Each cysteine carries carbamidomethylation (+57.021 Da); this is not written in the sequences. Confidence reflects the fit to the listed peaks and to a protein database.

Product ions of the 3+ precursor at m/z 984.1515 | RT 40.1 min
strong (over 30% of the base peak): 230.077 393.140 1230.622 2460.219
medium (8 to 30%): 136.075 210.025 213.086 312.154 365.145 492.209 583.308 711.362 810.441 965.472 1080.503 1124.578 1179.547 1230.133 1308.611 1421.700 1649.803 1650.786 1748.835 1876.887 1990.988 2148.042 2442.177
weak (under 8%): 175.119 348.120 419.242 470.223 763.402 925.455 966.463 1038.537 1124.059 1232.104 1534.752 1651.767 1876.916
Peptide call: DNYVPDVSALQVDLIEVDSDTKDMLR
Estimated probability: 0.99
PTMs: none
Molecular formula: C126H204N32O47S
Mass error: +1.7 ppm
Matched intensity: 62%
Backbone bonds with an ion: 15 of 25
From protein: Ribosomal protein S17, putative (ACA1_181970, L8HA34)
Species: Acanthamoeba castellanii
Precursor neutral mass: 2949.433 Da
Residues whose order the peaks leave open: D1-N2, P5-D6, V7-L10, Q11-V12, S19-D20, T21-D23, M24-L25
Peak identities: 136.08 (immonium Y), 175.12 (y1+), 213.09 (int PD), 230.08 (b2+), 312.15 (int VPD), 365.15 (a3+), 393.14 (b3+), 419.24 (y3+), 470.22 (int PDVSA), 492.21 (b4+), 583.31 (int PDVSAL), 711.36 (y12++), 763.40 (y6+), 965.47 (y8+), 1080.50 (y9+), 1124.06 (y20++), 1179.55 (y10+), 1230.13 (y22++), 1308.61 (y11+), 1421.70 (y12+), 1534.75 (y13+), 1649.80 (y14+), 1876.92 (y16+), 2442.18 (y22-NH3+)

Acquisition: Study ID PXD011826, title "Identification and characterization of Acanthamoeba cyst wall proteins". Sample origin: Acanthamoeba castellanii str. Neff. Proteomic identification of cyst wall proteins of Acanthamoeba castellanii from purified mature cyst walls. Biological replicates were digested in solution or in gel with trypsin or chymotrypsin and analysed by LC-MS/MS to identify lectin families. Proteins were proteolysed with trypsin.